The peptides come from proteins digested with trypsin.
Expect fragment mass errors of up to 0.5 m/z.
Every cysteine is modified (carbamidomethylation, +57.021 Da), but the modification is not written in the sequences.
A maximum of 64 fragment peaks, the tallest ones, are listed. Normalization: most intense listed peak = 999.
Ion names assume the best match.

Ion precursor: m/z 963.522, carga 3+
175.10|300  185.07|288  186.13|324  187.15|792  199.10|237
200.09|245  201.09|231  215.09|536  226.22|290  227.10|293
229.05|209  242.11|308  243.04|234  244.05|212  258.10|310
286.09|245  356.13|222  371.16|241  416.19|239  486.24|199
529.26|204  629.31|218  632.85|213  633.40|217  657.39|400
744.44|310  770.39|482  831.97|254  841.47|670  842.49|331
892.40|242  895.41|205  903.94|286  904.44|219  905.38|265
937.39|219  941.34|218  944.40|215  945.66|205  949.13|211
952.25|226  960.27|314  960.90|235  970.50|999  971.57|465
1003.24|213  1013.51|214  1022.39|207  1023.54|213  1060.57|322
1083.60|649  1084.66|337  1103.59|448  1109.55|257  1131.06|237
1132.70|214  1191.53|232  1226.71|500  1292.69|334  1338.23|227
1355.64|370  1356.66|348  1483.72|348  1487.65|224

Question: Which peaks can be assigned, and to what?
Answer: {"y(1)": 175.10, "y(3)": 416.19, "y(4)": 529.26, "y(5)": 657.39, "y(6)": 770.39, "y(7)": 841.47, "y(8)": 970.50, "y(9)": 1083.60, "y(10)": 1226.71, "y(11)": 1355.64, "y(12)": 1483.72, "y(18)^2": 1109.55, "y(22)^3": 892.40, "b(2)": 215.09, "b(3)": 286.09, "b(8)": 937.39, "b(11)": 1292.69, "b(14)^2": 831.97, "b(15)^2": 903.94, "b(16)^2": 960.27, "a(2)": 187.15, "a(3)": 258.10, "y(7) 13C": 842.49, "y(8) 13C": 971.57, "y(9) 13C": 1084.66, "y(11) 13C": 1356.66}

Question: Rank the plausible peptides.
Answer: TLAEEQHKNQLLQEE[+14.0157]LEALQLQLR
Estimated confidence: 90%

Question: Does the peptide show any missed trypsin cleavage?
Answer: 1 skipped, after K8.

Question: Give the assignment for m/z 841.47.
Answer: mz=841.47; ion=y(7); description=the last 7 residues (ALQLQLR), charge 1+

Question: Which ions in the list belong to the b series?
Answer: b2, b3, b8, b11, b14, b15 and b16.

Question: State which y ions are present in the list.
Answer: y1, y3, y4, y5, y6, y7, y8, y9, y10, y11, y12, y18 and y22.